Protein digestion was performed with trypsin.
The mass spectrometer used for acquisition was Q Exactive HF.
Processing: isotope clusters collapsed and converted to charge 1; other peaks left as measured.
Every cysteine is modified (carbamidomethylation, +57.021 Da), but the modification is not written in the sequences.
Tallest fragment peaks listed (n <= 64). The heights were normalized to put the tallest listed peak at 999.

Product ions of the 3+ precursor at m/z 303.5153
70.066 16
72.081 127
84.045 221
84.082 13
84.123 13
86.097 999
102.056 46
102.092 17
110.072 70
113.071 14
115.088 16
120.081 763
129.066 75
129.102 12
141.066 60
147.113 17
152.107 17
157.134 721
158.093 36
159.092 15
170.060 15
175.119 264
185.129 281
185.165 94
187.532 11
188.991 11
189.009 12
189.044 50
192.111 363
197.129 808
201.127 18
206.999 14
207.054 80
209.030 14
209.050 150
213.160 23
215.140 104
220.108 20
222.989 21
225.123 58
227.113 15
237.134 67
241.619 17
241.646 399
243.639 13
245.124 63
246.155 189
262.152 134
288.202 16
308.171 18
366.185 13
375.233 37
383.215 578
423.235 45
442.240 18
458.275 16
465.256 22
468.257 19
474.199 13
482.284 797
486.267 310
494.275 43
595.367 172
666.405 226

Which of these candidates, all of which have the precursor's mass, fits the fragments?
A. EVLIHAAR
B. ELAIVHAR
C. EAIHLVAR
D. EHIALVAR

Chosen: B (ELAIVHAR). Series b and y, matched ions: 2 for A, 8 for B, 3 for C and 2 for D.

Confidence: 99%
Ion assignments:
| m/z | ion |
|---|---|
| 175.119 | y1+ |
| 246.155 | y2+ |
| 383.215 | y3+ |
| 192.111 | y3++ |
| 482.284 | y4+ |
| 241.646 | y4++ |
| 595.367 | y5+ |
| 666.405 | y6+ |
| 158.093 | y1-NH3+ |
| 366.185 | y3-NH3+ |
| 465.256 | y4-NH3+ |
| 225.123 | b2-H2O+ |
| 102.056 | a1+ |
| 215.140 | a2+ |
| 157.134 | int. LA-CO |
| 185.129 | int. LA |
| 185.165 | int. IV-CO |
| 213.160 | int. IV |
| 237.134 | int. VH |
| 308.171 | int. VHA |
| 72.081 | immonium V |
| 84.045 | immonium E-H2O |
| 86.097 | immonium L/I |
| 110.072 | immonium H |